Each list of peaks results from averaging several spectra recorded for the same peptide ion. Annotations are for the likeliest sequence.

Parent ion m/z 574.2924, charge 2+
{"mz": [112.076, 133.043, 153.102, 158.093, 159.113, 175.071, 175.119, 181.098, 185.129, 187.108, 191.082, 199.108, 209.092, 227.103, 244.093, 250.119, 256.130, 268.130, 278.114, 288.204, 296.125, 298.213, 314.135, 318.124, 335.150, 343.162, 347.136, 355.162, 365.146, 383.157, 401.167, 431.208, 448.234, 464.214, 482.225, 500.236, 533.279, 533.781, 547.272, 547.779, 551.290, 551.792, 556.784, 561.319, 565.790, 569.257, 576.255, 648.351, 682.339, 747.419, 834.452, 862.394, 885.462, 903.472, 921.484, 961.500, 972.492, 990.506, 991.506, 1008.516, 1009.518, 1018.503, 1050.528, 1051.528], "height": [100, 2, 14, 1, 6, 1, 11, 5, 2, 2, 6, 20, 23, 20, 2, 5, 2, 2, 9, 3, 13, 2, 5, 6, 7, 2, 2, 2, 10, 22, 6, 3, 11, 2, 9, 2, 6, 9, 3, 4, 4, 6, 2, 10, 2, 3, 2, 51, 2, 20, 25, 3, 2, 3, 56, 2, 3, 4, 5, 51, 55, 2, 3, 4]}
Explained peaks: 112.076 (a1), 133.043 (C(cam) immonium), 158.093 (y1-NH3), 159.113 (internal SV-CO), 175.071 (internal SS), 175.119 (y1), 187.108 (internal SV), 199.108 (a2), 209.092 (b2-H2O), 227.103 (b2), 296.125 (b3-H2O), 314.135 (b3), 318.124 (y2-NH3), 335.150 (y2), 383.157 (b4-H2O), 401.167 (b4), 431.208 (y3-NH3), 448.234 (y3), 482.225 (b5-H2O), 500.236 (b5), 561.319 (y4), 569.257 (b6-H2O), 648.351 (y5), 682.339 (b7-H2O), 747.419 (y6), 834.452 (y7), 903.472 (y8-H2O), 921.484 (y8), 990.506 (y9-H2O), 991.506 (y9-H2O isotope), 1008.516 (y9), 1009.518 (y9 isotope)
First choice: [+42.0106]-PSSSVSLLC[+57.0215]R
Certainty: 99%
Modifications: acetylation on the N-terminus and carbamidomethylation on C9
Molecular formula: C47H82N14O17S
Matched intensity: 82%

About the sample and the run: Organism(s): Homo sapiens. How were the ions fragmented? By HCD.